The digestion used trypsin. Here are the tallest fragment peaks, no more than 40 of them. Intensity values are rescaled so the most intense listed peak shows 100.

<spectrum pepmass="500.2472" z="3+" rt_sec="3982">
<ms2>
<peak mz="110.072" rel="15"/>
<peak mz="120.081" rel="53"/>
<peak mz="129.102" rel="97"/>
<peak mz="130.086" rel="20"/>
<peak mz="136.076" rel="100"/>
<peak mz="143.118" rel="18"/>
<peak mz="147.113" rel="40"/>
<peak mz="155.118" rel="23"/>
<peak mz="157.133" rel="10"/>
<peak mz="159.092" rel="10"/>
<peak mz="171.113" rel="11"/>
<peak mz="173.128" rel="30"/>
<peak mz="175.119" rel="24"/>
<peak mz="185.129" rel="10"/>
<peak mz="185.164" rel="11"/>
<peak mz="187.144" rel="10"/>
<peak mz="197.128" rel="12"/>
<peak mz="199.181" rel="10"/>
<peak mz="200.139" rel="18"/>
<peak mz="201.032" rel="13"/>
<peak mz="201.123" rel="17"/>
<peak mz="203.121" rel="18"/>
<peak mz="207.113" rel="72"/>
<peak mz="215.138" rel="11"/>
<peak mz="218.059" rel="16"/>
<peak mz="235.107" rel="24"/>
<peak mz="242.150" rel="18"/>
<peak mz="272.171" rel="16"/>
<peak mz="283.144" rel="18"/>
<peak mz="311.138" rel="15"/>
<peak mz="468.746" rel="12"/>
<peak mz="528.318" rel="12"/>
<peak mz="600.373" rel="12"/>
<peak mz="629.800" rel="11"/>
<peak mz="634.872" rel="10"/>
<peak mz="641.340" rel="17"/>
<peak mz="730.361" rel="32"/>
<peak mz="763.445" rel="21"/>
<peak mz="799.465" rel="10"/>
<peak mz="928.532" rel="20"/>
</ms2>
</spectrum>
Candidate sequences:
1. GC(cam)YFLKPDELEK	0.90
Mods: carbamidomethylation on C2
Precursor mass error: +1.6 ppm
Share of listed intensity explained: 41%
Backbone bonds with an ion: 3 of 11
Residues whose order the peaks leave open: G1-C2, Y3-K6, P7-E11
Matched peaks:
mz,ion
120.081,imm(F)
129.102,y1-H2O
130.086,y1-NH3
136.076,imm(Y)
147.113,y1
218.059,b2
641.340,y10++
730.361,y6